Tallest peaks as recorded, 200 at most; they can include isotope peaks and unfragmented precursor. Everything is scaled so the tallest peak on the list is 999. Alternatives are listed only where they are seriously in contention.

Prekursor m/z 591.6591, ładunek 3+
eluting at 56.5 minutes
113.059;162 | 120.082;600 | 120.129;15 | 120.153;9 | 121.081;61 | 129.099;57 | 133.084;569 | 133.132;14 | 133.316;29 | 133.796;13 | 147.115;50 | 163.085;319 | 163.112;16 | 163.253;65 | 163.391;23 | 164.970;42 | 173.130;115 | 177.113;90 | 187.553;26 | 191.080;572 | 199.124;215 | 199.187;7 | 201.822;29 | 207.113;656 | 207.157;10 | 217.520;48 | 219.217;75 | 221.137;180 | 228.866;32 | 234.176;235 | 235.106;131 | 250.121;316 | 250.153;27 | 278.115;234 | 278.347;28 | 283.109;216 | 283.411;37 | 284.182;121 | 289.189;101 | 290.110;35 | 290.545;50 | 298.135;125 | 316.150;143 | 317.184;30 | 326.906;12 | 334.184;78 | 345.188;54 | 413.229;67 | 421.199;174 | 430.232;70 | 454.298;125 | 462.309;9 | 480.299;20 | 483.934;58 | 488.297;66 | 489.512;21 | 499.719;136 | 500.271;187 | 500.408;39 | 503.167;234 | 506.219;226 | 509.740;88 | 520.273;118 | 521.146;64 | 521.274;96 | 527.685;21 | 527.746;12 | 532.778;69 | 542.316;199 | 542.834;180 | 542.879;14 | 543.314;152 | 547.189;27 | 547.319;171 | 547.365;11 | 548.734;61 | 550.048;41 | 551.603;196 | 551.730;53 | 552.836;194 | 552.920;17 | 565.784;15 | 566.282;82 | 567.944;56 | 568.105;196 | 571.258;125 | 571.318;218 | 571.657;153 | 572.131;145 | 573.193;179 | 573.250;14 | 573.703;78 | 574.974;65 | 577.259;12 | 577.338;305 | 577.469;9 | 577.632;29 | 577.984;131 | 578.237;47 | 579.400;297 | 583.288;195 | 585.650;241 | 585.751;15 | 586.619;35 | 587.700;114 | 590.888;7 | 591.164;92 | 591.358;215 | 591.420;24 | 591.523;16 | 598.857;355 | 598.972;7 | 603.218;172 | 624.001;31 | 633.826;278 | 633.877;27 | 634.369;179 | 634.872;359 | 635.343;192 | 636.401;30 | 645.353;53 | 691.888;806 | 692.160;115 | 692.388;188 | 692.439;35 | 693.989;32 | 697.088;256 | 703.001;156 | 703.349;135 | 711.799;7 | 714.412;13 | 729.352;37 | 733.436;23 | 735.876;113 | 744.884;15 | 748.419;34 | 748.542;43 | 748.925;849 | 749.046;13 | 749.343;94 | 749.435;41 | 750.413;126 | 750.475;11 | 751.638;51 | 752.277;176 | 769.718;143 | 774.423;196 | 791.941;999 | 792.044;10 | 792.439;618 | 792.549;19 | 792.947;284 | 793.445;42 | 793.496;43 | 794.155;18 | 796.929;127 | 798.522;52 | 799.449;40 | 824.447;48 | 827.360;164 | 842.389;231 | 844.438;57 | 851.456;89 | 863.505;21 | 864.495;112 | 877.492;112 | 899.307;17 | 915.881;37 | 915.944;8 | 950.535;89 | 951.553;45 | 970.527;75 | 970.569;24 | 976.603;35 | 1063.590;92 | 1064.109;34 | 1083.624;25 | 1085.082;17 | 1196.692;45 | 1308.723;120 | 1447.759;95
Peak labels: 147.115 -> y1, 520.273 -> y4, 317.184 -> y5++, 970.527 -> y8, 1083.624 -> y9, 542.316 -> y9++, 1196.692 -> y10, 598.857 -> y10++, 634.369 -> y11++, 691.888 -> y12++, 748.419 -> y13++, 791.941 -> y14++, 191.080 -> b1, 278.115 -> b2, 506.219 -> b4, 577.259 -> b5, 714.412 -> y6-H2O, 851.456 -> y7-H2O, 163.085 -> a1, 250.121 -> a2, 585.650 -> parent-H2O+++, 316.150 -> internal-SLD, 120.082 -> immonium F, 692.388 -> y12++ isotope, 792.439 -> y14++ isotope, 792.947 -> y14++ 2nd isotope, 793.445 -> y14++ 3rd isotope
Possible identities: {"(carb)-FSLDALITHVLPFEK": 0.90}
Monoisotopic mass: 1771.9509 Da | Explained intensity: 31% | Backbone bonds with an ion: 10 of 14 | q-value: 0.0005 | Measured neutral mass: 1771.955 Da | Residues the ladder does not order: T8-V10, P12-E14

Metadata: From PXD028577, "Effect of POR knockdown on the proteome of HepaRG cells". The specimen is from Homo sapiens. Digestion: trypsin. Instrument: 6550 iFunnel Q-TOF LC/MS.